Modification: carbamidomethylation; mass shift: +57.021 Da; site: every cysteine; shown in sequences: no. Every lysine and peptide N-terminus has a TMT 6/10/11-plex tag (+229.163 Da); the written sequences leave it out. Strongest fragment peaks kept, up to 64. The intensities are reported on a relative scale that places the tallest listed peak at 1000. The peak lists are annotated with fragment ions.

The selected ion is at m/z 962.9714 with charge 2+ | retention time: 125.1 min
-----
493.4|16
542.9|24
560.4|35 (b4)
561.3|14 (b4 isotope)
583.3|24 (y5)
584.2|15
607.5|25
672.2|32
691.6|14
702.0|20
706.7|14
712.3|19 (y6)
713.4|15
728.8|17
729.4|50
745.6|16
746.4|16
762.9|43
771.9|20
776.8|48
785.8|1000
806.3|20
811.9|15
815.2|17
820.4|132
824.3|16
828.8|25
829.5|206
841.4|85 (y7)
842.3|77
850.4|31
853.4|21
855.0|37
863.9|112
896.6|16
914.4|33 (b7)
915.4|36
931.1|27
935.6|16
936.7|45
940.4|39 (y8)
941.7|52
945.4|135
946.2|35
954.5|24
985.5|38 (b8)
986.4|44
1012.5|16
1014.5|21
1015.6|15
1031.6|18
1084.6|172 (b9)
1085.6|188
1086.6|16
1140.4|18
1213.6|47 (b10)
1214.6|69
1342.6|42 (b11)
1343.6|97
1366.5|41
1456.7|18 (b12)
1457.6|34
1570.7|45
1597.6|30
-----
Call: VSGSPEQAVEENLSSY
P(correct): 0.90
Precursor error: +0.9 ppm
Bond coverage: 7 of 15
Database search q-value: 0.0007
Taxon: Homo sapiens
Cleavage: one end was not made by the enzyme
Order taken from the database: V1-S4, P5-Q7, L13-Y16

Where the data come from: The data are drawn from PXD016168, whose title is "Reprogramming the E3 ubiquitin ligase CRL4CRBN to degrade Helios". Species sampled: Homo sapiens. Recorded for this sample: run type: fraction series; strain: Jurkat; material: cells; health: T-cell acute lymphoblastic leukemia cell line; time: 4 hours; tmt channels: vehicle (DMSO) x3, ALV1 1 µM, ALV2 1 µM; fraction: 6. Protein cleavage by trypsin. Data were collected with CID fragmentation on Orbitrap Fusion Lumos. Fragment m/z values are accurate only to about 0.5.